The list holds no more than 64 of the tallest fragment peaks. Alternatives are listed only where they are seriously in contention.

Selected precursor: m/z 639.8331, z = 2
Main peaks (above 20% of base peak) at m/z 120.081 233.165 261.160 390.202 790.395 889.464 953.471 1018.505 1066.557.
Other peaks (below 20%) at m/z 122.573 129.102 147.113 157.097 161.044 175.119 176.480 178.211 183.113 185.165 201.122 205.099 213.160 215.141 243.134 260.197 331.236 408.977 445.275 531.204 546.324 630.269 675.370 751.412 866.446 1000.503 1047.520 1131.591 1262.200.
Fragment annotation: {"y1+": 147.113, "y2+": 260.197, "y3+": 331.236, "y4+": 445.275, "y5+": 546.324, "y6+": 675.370, "y7+": 790.395, "y8+": 889.464, "y9+": 1018.505, "y10+": 1131.591, "b2+": 261.160, "b3+": 390.202, "y1-H2O+": 129.102, "y9-H2O+": 1000.503, "a2+": 233.165, "internal-LE-CO": 215.141, "internal-LE": 243.134, "Imm-F": 120.081}
First choice: FLEVDETNALK
How sure: very high
Chemical formula: C57H91N13O20
Calculated monoisotopic mass: 1277.6503 Da
Share of listed intensity explained: 72%
Cleavages seen: 10 of 10
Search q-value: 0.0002
From protein: Vacuolar protein sorting-associated protein 18 homolog (LOC113494747, A0A7E5VL19)
Protein's organism: Trichoplusia ni
Observed mass: 1277.652 Da

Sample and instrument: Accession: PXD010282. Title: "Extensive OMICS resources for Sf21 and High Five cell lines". Organisms in this study: Spodoptera frugiperda and Trichoplusia ni. Sample details: strain: High Five; material: cells; extract: tryptic peptides, high pH reversed-phase prefractionated; method: MaxQuant Andromeda peak list, HCD FTMS. Digestion of the proteins employed trypsin. Note that fragments of known charge are reported as if singly charged.